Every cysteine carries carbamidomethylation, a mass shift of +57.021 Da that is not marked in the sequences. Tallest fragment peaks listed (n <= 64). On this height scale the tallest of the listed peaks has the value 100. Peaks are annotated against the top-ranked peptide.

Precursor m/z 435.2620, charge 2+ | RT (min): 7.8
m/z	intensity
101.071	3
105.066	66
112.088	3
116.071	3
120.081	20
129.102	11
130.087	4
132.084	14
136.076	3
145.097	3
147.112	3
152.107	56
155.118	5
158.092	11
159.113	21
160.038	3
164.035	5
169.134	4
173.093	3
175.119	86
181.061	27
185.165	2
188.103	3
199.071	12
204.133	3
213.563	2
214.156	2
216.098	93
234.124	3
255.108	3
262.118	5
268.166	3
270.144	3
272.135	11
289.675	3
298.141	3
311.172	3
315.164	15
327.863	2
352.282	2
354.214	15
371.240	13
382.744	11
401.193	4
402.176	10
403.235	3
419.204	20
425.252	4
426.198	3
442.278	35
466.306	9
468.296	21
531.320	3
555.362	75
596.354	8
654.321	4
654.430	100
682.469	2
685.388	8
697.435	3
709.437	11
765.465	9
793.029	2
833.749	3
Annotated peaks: 175.119 (y1), 371.240 (y2), 442.278 (y3), 555.362 (y4), 654.430 (y5), 216.098 (b2), 315.164 (b3), 158.092 (y1-NH3), 354.214 (y2-NH3), 425.252 (y3-NH3), 765.465 (y6-NH3), 199.071 (b2-NH3), 298.141 (b3-NH3), 188.103 (a2), 268.166 (AK[Crotonyl] internal), 101.071 (Imm-Q), 112.088 (Imm-R-NH3)
Match: SQVLAK[Crotonyl]R
Probability: 0.99
Precursor mass error: -4.1 ppm
Intensity explained: 53%
Source protein: UTP--glucose-1-phosphate uridylyltransferase (galF, P0AAB7)
Location: 160-166
Organism: Escherichia coli
Order not fixed by the main ion series: S1-Q2

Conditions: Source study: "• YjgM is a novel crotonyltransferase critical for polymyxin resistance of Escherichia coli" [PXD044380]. The sample was prepared from Escherichia coli. The proteins had been digested by trypsin. Setup: Q Exactive, HCD.